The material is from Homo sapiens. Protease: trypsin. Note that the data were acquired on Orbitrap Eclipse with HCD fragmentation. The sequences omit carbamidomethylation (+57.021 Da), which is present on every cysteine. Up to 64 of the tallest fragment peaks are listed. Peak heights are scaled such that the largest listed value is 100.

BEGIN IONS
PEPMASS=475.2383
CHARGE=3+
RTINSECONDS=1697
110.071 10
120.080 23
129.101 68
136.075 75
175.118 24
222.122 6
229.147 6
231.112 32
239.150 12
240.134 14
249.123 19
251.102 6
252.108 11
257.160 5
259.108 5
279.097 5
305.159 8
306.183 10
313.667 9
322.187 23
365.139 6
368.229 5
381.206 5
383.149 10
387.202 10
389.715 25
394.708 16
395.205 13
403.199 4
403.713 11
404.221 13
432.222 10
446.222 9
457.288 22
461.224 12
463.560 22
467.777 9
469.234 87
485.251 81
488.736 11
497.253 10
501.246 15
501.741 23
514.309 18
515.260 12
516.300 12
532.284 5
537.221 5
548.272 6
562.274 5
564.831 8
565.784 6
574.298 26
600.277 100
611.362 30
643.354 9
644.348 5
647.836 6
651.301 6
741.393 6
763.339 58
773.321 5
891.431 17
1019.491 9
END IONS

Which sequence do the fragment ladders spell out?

Neutral precursor mass: 1422.693 Da, from m/z 475.2383 at charge 3+.

From a start of water plus a proton (19.018), the y ions read from the C-terminal end:
y1 175.118: +156.100 = R
y2 322.187: +147.069 = F
y3 485.251: +163.064 = Y
y4 600.277: +115.026 = D
y5 763.339: +163.062 = Y
y6 891.431: +128.092 = K
y7 1019.491: +128.060 = Q
Final y -> MH+: 404.21 = a gap (residues unknown)

These singly charged ions give only part of the sequence: <404.21>QKYDYFR.

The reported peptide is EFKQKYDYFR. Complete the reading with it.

EFK weighs 404.206, for the gap of 404.21.
Peptide mass: 1422.693 Da (calculated).

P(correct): 0.99
Interpreted peaks:
175.118,y1
322.187,y2
485.251,y3
600.277,y4
763.339,y5
891.431,y6
446.222,y6(2+)
1019.491,y7
574.298,y8(2+)
647.836,y9(2+)
432.222,y9(3+)
305.159,y2-NH3
501.246,y7-H2O(2+)
501.741,y7-NH3(2+)
565.784,y8-NH3(2+)
259.108,b2-H2O
387.202,b3-H2O
515.260,b4-H2O
643.354,b5-H2O
403.713,b6-H2O(2+)
461.224,b7-H2O(2+)
249.123,a2
469.234,prec-H2O(3+)
251.102,internal YD-CO
257.160,internal KQ
279.097,internal YD
120.080,F immonium
136.075,Y immonium
Probable co-eluting peptide: HNMPGPKVDFYPGPGKR (4+, m/z 474.99): b2 252.108, b3 383.149, y4 457.288, y5 514.309, b5 537.221, y6 611.362